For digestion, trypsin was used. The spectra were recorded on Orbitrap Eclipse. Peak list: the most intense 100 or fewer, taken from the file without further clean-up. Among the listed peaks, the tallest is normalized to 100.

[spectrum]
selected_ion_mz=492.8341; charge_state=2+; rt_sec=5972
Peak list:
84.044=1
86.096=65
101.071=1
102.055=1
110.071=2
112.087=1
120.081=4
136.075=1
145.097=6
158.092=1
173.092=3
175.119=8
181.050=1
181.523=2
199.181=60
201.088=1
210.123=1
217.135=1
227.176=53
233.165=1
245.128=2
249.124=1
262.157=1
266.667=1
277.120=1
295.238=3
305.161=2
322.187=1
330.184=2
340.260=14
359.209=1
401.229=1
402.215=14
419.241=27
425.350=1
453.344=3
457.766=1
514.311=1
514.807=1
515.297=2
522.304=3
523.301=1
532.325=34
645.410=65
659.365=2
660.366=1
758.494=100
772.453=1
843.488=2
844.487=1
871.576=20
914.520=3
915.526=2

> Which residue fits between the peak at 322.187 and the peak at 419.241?
Here the gap is 97.054, a match for proline (P) with its residue mass of 97.053.

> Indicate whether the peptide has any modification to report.
Negative.

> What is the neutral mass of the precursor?
The expression (m/z − 1.00728) × 2 evaluates to 983.654 Da.

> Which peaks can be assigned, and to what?
86.096 imm. L/I, 112.087 imm. R-NH3, 120.081 imm. F, 158.092 y(1)-NH3, 175.119 y(1), 199.181 a(2), 217.135 int(PF-CO), 227.176 b(2), 245.128 int(PF), 266.667 y(4)^2, 305.161 y(2)-NH3, 322.187 y(2), 340.260 b(3), 401.229 y(3)-H2O, 402.215 y(3)-NH3, 419.241 y(3), 425.350 a(4), 453.344 b(4), 514.311 y(4)-H2O, 515.297 y(4)-NH3, 532.325 y(4), 645.410 y(5), 758.494 y(6), 871.576 y(7)

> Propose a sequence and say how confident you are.
ILILLPFR
Posterior probability: 99%
Likely interfering peptide: TAEFLAALHSIFR (3+), giving 173.092 b(2), 522.304 y(4), 659.365 y(5), 772.453 y(6), 843.488 y(7), 914.520 y(8)